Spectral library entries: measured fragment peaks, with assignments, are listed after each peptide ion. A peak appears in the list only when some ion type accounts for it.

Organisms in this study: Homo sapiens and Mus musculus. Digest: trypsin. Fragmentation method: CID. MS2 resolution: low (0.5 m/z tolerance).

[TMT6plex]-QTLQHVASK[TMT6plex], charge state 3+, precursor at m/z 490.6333
376.15	24	y1
377.14	5	y1 iso1
419.22	85	b5^2
463.45	26	y2
468.81	100	b6^2
484.63	34	prec-18^3
504.03	14	b7^2
534.16	73	y3
535.34	14	y3 iso1
633.33	17	y4
700.46	30	b4
837.48	4	b5
Match probability: 0.99

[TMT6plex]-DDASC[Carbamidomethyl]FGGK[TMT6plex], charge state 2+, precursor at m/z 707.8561
345.16	30	b1
376.13	29	y1
433.18	11	y2
460.09	100	b2
490.20	27	y3
491.23	8	y3 iso1
531.01	13	b3
618.30	12	b4
619.42	4	b4 iso1
637.37	26	y4
638.51	7	y4 iso1
698.87	65	prec-18^2
760.27	5	b5-18
778.09	14	b5
797.35	22	y5
798.22	4	y5 iso1
866.30	3	y6-18
925.29	12	b6
926.20	5	b6 iso1
955.33	87	y7
956.25	26	y7 iso1
1039.31	30	b8
1040.36	9	b8 iso1
1070.41	35	y8
1071.53	12	y8 iso1
Match probability: 0.99

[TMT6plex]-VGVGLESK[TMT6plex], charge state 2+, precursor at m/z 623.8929
301.14	26	a1
329.17	37	b1
376.22	89	y1
386.17	30	b2
457.19	18	a3
463.25	77	y2
485.25	54	b3
486.36	12	b3 iso1
542.18	33	b4
574.29	13	y3-18
614.78	50	prec-18^2
655.36	18	b5
762.45	92	y5
763.58	17	y5 iso1
784.44	63	b6
861.47	18	y6
918.48	100	y7
919.46	25	y7 iso1
Match probability: 0.99